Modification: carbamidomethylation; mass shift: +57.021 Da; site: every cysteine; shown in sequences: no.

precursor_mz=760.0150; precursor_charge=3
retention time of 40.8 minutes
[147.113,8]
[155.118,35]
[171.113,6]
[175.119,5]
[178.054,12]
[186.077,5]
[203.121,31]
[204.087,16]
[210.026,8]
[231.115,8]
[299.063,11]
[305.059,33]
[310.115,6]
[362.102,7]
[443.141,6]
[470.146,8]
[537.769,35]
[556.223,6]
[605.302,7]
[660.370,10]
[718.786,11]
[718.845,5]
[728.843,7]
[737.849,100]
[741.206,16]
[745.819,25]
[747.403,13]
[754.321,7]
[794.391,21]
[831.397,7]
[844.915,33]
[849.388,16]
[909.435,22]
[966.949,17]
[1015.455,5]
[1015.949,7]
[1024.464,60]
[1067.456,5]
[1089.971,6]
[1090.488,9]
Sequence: VMDDETLPTSDSRPESQNTR (confidence 0.99)
Mass error: +2.3 ppm
Intensity explained: 57%
Cleavages seen: 10 of 19
From protein: A disintegrin and metalloproteinase with thrombospondin motifs 1 (Adamts1, P97857)
Position in protein: 208-227
Protein's organism: Mus musculus
Termini: one end was not made by the enzyme
Residues the ladder does not order: V1-M2, P8-D11, S12-R13, P14-E15, S16-T19
Peak assignments:
175.119 → y1
203.121 → a2
231.115 → b2
362.102 → internal-MDD
537.769 → y9^2
605.302 → y5
728.843 → y13-18^2
737.849 → y13^2
794.391 → y14^2
831.397 → y7
844.915 → y15^2
909.435 → y16^2
966.949 → y17^2
1015.455 → y18-18^2
1015.949 → y18-17^2
1024.464 → y18^2

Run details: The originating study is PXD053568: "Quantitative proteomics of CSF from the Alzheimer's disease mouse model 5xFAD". Sample from Mus musculus. Protease for the digest: trypsin. These are HCD spectra acquired on Q Exactive HF.